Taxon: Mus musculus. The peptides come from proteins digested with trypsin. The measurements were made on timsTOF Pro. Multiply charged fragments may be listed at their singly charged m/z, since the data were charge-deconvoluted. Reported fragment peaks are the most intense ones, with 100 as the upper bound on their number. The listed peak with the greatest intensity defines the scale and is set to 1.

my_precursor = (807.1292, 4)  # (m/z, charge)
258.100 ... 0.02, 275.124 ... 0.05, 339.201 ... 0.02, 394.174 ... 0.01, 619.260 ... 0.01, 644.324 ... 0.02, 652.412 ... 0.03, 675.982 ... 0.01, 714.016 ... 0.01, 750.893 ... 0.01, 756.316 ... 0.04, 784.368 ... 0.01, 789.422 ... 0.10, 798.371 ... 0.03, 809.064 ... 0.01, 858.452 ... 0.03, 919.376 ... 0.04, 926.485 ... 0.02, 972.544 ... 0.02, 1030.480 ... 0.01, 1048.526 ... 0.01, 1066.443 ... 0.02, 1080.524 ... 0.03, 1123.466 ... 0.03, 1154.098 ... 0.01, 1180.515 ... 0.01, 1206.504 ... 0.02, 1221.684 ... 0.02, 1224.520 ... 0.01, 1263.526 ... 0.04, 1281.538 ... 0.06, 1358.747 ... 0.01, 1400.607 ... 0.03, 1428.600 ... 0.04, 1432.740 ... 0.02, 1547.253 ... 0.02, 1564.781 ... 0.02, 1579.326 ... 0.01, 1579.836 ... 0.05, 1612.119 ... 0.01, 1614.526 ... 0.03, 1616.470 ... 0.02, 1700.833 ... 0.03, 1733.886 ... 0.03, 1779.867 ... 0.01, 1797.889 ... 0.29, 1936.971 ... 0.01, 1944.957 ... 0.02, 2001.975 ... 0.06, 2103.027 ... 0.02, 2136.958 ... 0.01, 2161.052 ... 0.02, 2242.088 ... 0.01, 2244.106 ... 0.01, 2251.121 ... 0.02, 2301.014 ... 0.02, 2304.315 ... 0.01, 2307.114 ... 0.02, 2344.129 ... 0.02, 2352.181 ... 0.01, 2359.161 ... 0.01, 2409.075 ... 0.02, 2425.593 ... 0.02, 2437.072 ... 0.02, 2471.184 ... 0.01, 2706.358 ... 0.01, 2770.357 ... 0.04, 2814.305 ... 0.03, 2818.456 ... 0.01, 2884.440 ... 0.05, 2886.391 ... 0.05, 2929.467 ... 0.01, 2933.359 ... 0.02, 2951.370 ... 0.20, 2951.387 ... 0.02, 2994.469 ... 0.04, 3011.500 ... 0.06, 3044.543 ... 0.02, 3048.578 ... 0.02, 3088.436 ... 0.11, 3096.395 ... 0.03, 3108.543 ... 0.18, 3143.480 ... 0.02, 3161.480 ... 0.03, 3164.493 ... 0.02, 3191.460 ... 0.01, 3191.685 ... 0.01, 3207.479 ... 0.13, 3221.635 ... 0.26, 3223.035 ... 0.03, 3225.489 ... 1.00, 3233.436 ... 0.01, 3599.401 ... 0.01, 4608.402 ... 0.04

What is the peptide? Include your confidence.
HHHTDGAYFGTGFPHMLFM(ox)VHPEYRPK
Confidence: 95%

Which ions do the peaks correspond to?
y6+ 789.422 | y7+ 926.485 | y11+ 1432.740 | y13+ 1700.833 | y14+ 1797.889 | y15+ 1944.957 | y16+ 2001.975 | y17+ 2103.027 | y18++ 1080.524 | y19+ 2307.114 | y24+ 2814.305 | y25+ 2951.370 | y26+ 3088.436 | b2+ 275.124 | b7+ 756.316 | b8+ 919.376 | b9+ 1066.443 | b10+ 1123.466 | b11+ 1224.520 | b12+ 1281.538 | b13+ 1428.600 | b21+ 2437.072 | y14-CH4SO+ 1733.886 | y14-H2O+ 1779.867 | y18-CH4SO++ 1048.526 | y25-H2O+ 2933.359 | b3-H2O+ 394.174 | b11-H2O+ 1206.504 | b12-H2O+ 1263.526 | b19-CH4SO+ 2136.958 | a13+ 1400.607 | a21+ 2409.075 | precursor+ 3225.489

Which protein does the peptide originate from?
Casein kinase II subunit beta (Csnk2b, P67871), residues 151 to 177; the same sequence is also encoded elsewhere (other genes: 1).

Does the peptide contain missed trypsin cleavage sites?
Zero.